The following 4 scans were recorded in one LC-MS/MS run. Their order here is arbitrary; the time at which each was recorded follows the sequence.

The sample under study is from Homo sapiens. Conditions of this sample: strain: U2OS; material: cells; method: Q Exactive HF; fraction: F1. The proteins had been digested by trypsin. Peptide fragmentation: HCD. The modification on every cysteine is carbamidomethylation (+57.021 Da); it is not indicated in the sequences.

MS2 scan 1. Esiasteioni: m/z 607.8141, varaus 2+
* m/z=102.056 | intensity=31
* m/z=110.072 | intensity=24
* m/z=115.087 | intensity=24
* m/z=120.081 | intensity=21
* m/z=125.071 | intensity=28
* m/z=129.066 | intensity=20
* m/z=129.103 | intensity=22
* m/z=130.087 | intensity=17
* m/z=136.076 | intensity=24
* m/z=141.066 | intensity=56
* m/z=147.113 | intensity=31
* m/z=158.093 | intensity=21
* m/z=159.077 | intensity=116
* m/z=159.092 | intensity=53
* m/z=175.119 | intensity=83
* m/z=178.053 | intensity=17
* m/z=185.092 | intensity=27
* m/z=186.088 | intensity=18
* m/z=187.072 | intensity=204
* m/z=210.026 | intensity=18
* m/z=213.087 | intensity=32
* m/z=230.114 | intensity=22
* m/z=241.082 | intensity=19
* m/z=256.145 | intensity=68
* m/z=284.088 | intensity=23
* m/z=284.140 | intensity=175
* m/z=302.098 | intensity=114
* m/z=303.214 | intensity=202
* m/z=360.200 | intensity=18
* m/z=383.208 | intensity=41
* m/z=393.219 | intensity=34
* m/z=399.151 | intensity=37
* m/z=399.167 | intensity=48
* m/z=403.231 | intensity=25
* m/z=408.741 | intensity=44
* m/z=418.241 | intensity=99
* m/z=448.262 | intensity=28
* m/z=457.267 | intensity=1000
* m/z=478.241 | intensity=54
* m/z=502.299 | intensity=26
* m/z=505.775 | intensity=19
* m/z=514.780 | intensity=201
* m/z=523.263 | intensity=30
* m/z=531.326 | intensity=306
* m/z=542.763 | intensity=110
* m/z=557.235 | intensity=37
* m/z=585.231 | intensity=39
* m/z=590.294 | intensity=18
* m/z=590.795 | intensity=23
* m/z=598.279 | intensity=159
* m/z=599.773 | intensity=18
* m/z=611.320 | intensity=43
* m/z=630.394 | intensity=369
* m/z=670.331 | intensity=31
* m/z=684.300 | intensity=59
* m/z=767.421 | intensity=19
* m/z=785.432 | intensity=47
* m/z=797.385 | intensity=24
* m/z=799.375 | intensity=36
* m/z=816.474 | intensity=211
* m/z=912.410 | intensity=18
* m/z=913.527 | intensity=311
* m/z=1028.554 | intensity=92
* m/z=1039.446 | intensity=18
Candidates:
#1 GEDPWVLDRK	99%
Ions assigned: [(457.27, "y7²⁺"), (630.39, "y5"), (913.53, "y7"), (531.33, "y4"), (816.47, "y6"), (187.07, "b2"), (303.21, "y2"), (514.78, "y8²⁺"), (284.14, "internal PW"), (159.08, "a2"), (302.10, "b3"), (418.24, "y3"), (1028.55, "y8"), (256.15, "internal PW-CO"), (684.30, "b6"), (159.09, "imm(W)"), (399.17, "internal DPW"), (408.74, "y6²⁺"), (611.32, "internal PWVLD"), (383.21, "internal PWV"), (585.23, "b5"), (399.15, "b4"), (557.24, "a5"), (213.09, "internal DP"), (147.11, "y1"), (102.06, "imm(E)"), (448.26, "y7-H2O²⁺"), (185.09, "internal DP-CO"), (797.39, "b7"), (284.09, "b3-H2O"), (129.10, "y1-H2O"), (767.42, "internal PWVLDR"), (505.78, "y8-H2O²⁺"), (912.41, "b8"), (130.09, "y1-NH3")]
Elution time: 39.2 minutes

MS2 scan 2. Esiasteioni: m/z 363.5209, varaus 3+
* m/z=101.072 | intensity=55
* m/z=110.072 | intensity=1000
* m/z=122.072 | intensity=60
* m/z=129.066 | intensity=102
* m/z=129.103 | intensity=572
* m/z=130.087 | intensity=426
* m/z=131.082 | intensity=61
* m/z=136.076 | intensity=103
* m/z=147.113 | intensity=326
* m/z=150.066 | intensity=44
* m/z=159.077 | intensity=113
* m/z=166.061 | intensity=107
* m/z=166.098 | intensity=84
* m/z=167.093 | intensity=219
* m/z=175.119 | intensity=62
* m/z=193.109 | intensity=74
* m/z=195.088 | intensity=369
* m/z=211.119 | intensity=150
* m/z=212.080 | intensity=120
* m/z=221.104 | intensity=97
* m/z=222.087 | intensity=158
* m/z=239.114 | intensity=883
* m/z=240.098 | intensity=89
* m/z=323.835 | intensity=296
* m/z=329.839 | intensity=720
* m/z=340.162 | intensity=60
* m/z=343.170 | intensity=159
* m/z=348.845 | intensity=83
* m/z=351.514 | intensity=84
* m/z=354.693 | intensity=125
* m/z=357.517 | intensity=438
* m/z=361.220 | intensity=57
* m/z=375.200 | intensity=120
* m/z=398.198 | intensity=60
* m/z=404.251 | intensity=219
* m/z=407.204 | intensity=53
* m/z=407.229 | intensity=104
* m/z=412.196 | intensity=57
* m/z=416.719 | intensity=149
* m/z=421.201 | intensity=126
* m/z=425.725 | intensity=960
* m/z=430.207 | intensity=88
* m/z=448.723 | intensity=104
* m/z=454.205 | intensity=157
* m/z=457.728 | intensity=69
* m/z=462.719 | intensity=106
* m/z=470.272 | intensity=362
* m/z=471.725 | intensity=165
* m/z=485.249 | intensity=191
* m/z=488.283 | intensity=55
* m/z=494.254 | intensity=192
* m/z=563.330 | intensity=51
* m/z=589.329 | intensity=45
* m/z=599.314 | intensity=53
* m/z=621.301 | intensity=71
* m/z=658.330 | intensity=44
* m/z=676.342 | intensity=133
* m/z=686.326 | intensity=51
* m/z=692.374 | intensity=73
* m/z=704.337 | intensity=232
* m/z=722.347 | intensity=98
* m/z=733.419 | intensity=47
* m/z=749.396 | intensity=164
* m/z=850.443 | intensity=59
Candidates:
#1 THTGERPYK	90%
Ions assigned: [(110.07, "imm(H)"), (425.73, "y7²⁺"), (239.11, "b2"), (329.84, "y8³⁺"), (129.10, "y1-H2O"), (357.52, "parent-H2O³⁺"), (130.09, "y1-NH3"), (147.11, "y1"), (494.25, "y8²⁺"), (485.25, "y8-H2O²⁺"), (471.73, "b8²⁺"), (749.40, "y6"), (343.17, "internal GER"), (211.12, "a2"), (416.72, "y7-H2O²⁺"), (375.20, "y6²⁺"), (159.08, "internal TG"), (462.72, "b8-H2O²⁺"), (407.23, "y3"), (136.08, "imm(Y)"), (221.10, "b2-H2O"), (692.37, "y5"), (131.08, "internal TG-CO"), (340.16, "b3"), (850.44, "y7"), (563.33, "y4")]
Elution time: 9.1 minutes

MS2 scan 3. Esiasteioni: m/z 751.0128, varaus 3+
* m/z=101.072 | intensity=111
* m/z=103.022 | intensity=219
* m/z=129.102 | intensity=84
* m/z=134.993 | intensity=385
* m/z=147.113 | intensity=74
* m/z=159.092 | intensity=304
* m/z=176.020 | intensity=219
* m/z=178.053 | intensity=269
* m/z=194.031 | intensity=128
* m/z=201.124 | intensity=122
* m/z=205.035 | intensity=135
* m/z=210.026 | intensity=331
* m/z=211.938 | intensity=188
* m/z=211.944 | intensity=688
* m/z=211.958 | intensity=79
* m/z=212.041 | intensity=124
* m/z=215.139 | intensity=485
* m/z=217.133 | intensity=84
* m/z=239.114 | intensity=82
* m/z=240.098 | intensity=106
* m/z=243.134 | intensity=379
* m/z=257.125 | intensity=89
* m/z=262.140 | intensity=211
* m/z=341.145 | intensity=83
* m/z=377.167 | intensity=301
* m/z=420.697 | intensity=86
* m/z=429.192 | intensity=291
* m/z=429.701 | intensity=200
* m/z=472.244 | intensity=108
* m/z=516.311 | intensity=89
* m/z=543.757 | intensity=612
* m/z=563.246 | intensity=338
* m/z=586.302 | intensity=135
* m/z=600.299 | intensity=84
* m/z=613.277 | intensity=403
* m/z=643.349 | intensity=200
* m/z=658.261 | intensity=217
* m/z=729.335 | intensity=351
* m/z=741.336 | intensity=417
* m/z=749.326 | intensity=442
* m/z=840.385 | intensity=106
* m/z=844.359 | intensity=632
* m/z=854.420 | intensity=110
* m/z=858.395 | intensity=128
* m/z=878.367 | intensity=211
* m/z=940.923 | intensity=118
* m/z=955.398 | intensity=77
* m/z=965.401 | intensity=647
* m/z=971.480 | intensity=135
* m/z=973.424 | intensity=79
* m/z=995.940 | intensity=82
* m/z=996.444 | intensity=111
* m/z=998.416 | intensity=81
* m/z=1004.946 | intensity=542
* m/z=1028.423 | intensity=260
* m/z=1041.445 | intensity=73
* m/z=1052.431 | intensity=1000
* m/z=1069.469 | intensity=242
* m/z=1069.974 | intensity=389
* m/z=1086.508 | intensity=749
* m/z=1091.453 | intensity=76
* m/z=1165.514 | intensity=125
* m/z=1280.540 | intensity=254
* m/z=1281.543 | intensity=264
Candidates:
#1 LEEDRQSLDLSSEWWDDK	99%
Ions assigned: [(1052.43, "y8"), (1086.51, "b9"), (965.40, "y7"), (543.76, "b9²⁺"), (1004.95, "y16²⁺"), (215.14, "a2"), (749.33, "y5"), (1069.97, "y17²⁺+i"), (243.13, "b2"), (563.25, "y4"), (159.09, "imm(W)"), (377.17, "y3"), (1281.54, "y10+i"), (1280.54, "y10"), (1069.47, "y17²⁺"), (878.37, "y6"), (262.14, "y2"), (429.70, "b7²⁺"), (971.48, "b8"), (858.40, "b7"), (1165.51, "y9"), (201.12, "internal SL"), (996.44, "y16-NH3²⁺"), (101.07, "imm(Q)"), (840.39, "b7-H2O"), (420.70, "b7-H2O²⁺"), (129.10, "y1-H2O"), (600.30, "b10²⁺"), (995.94, "y16-H2O²⁺"), (147.11, "y1")]
Elution time: 57.2 minutes

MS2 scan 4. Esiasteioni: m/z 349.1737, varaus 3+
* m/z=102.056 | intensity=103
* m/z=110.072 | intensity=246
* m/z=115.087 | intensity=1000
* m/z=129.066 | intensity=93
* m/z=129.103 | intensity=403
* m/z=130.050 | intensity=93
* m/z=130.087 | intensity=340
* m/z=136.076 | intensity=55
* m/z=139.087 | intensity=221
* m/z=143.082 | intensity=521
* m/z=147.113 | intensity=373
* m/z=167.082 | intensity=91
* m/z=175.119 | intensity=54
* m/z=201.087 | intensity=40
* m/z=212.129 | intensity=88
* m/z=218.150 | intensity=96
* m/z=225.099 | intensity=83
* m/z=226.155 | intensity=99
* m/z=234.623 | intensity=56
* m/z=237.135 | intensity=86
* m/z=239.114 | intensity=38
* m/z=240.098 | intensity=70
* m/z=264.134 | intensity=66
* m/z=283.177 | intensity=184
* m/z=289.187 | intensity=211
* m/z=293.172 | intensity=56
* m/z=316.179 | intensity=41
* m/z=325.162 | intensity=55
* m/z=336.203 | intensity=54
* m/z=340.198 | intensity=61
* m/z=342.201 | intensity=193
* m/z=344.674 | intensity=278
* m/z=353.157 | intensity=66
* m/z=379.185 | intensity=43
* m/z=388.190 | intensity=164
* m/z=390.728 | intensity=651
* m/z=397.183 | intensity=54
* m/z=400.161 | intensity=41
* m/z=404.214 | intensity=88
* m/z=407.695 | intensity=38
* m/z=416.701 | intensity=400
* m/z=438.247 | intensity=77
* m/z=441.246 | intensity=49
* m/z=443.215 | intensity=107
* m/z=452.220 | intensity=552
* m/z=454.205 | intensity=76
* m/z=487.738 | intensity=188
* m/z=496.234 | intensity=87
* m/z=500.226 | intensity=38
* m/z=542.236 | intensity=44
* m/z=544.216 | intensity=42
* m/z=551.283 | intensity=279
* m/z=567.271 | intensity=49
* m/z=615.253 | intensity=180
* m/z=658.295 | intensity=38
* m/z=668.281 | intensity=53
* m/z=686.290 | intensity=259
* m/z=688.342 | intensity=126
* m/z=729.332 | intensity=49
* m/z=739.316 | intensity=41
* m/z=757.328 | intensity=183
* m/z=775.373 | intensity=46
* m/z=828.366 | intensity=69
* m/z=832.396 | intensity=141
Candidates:
#1 AAAGSHFDAAK	99%
Ions assigned: [(115.09, "a2"), (452.22, "y9²⁺"), (143.08, "b2"), (129.10, "y1-H2O"), (416.70, "y8²⁺"), (147.11, "y1"), (130.09, "y1-NH3"), (551.28, "y5"), (344.67, "y6²⁺"), (110.07, "imm(H)"), (289.19, "y3"), (487.74, "y10²⁺"), (757.33, "b8"), (388.19, "y7²⁺"), (832.40, "y8"), (688.34, "y6"), (443.22, "y9-H2O²⁺"), (218.15, "y2"), (129.07, "internal AG"), (404.21, "y4"), (225.10, "internal SH"), (828.37, "b9"), (353.16, "internal AGSH"), (729.33, "a8"), (775.37, "y7"), (379.19, "y7-H2O²⁺"), (400.16, "internal HFD"), (739.32, "b8-H2O"), (407.70, "y8-H2O²⁺"), (239.11, "b6-H2O²⁺")]
Elution time: 15.5 minutes